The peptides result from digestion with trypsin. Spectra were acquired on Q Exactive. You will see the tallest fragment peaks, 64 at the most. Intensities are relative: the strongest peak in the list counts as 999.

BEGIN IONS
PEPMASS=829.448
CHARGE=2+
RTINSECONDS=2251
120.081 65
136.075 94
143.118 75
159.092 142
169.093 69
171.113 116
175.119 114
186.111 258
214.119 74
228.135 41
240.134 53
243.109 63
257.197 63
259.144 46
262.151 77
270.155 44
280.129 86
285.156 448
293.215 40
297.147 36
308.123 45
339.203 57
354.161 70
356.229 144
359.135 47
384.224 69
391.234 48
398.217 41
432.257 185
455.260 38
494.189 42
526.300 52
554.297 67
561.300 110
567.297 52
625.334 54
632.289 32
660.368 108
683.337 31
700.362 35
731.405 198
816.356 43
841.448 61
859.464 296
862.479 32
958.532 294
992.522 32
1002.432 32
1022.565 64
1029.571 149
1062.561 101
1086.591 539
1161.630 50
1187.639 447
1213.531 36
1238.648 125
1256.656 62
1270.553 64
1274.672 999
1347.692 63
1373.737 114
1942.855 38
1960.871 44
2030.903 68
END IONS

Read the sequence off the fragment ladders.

A precursor at m/z 829.448 with charge 2+ means a neutral mass of 1656.881 Da.

In the y series, reading runs from the C-terminus and begins at water plus a proton (19.018):
y1 175.119: +156.101 = R
y2 262.151: +87.032 = S
y4 432.257: +170.106 = a gap that fits A + V, or G + L/I (order open)
y5 561.300: +129.043 = E
y6 660.368: +99.068 = V
y7 731.405: +71.037 = A
y8 859.464: +128.059 = Q
y9 958.532: +99.068 = V
y10 1029.571: +71.039 = A
y11 1086.591: +57.020 = G
y12 1187.639: +101.048 = T
y13 1274.672: +87.033 = S
y14 1373.737: +99.065 = V
Step from the last y ion to MH+: 284.15 = a gap that fits Q + R (order open)

b ladder from the N-terminus, baseline proton = 1.007:
b2 171.113: +170.106 = a gap that fits A + V, or G + L/I (order open)
b3 285.156: +114.043 = N
b4 384.224: +99.068 = V
b ion 700.362: +316.138 = a gap that fits C(+57.02) + R (order open)

Together the steps give [gap 170.106]NVSTGAVQAVE[gap 170.106]SR, with each open stretch written as its mass.

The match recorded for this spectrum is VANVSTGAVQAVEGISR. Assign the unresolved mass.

VA weighs 170.106, for the gap of 170.106.
GI weighs 170.106, for the gap of 170.106.
Its calculated mass is 1656.879 Da, and the precursor gives 1656.881.

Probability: 0.99
Peaks accounted for: a2 143.118 | b2 171.113 | y1 175.119 | internal-NV 214.119 | internal-VQ 228.135 | y2 262.151 | b3 285.156 | a4 356.229 | b4 384.224 | y4 432.257 | b6-H2O 554.297 | y5 561.300 | y6 660.368 | b8-NH3 683.337 | b8 700.362 | y7 731.405 | y8-H2O 841.448 | y8 859.464 | y9 958.532 | y10 1029.571 | y11 1086.591 | y12 1187.639 | y13-H2O 1256.656 | y13 1274.672 | y14 1373.737